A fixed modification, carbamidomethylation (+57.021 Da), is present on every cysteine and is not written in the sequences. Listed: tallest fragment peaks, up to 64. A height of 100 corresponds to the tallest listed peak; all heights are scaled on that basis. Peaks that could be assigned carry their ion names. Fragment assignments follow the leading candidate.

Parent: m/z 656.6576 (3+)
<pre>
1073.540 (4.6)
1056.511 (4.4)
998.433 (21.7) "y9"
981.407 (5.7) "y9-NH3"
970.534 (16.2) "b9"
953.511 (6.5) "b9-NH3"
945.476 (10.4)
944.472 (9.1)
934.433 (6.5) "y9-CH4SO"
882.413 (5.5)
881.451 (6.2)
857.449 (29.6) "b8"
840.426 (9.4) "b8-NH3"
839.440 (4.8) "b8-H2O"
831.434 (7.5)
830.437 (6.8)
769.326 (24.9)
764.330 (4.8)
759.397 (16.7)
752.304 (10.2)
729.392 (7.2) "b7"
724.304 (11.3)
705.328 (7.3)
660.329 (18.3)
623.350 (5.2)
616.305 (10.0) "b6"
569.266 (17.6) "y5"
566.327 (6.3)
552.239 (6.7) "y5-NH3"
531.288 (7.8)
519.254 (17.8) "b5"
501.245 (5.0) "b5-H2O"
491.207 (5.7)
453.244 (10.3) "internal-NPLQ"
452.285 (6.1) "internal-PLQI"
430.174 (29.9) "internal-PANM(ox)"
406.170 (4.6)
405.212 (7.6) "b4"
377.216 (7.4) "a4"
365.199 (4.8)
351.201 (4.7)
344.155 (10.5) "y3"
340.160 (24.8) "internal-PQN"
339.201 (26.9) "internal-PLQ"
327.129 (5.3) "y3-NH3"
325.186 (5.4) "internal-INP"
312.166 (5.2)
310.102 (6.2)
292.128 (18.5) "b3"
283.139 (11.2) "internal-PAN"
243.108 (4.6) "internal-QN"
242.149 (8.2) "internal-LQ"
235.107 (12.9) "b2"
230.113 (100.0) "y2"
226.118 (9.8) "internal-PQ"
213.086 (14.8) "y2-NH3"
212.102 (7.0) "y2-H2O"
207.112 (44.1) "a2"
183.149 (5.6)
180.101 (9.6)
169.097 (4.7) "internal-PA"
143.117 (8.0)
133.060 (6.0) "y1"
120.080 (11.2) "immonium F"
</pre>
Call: SFGINPLQIPANM(ox)PQNPN, very likely; or SFGINPLQIP(ox)ANMPQNPN, long shot
Modifications: oxidation on M13
Molecular formula: C86H134N24O27S
Intensity explained: 71%
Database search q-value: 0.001
Organism: Nitrososphaera viennensis
Specificity: one end was not made by the enzyme

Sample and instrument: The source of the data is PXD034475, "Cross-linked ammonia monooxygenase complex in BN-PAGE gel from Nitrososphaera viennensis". Sample: Nitrososphaera viennensis EN76. Recorded for this sample: strain: EN76; material: membrane protein complex (ammonia monooxygenase band); treatment: DSSO cross-linking; medium: freshwater medium with ammonium chloride and pyruvate, continuous culture; extract: DDM membrane extract, BN-PAGE band 7. Digest: trypsin. Instrument used: Q Exactive HF. Fragmentation used: HCD.